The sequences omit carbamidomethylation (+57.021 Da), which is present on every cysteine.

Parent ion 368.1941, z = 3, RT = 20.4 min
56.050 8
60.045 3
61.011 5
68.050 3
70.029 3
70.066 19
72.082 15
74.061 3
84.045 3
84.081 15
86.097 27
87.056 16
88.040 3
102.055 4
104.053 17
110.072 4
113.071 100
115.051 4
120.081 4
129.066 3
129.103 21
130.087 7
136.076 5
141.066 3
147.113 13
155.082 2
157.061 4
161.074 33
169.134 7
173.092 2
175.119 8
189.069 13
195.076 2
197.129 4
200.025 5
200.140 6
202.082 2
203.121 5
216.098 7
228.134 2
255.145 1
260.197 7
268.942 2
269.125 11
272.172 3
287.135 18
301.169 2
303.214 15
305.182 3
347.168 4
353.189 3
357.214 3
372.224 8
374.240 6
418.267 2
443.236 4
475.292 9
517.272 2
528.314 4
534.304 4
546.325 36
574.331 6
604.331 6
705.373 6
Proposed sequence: NSPVMVGDKR - 0.99
Chemical formula: C45H79N15O15S
Monoisotopic mass: 1101.5601 Da
Precursor error: +0.4 ppm
Matched intensity: 23%
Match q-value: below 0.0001
Order not shown by the fragments: N1-S2, P3-V4, V6-D8
Peak annotations:
70.07	immonium P
104.05	immonium M
87.06	a1+
84.08	immonium K-NH3
303.21	y2+
72.08	immonium V
175.12	y1+
574.33	y5+
705.37	y6+
60.05	immonium S
88.04	immonium D
353.19	y6++
301.17	y8+++
202.08	b2+

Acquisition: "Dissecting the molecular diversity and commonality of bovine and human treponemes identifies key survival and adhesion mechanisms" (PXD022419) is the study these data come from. Experimental condition: organism: Treponema phagedenis; material: cell pellet. Proteolysis: trypsin. The mass spectrometer was Q Exactive.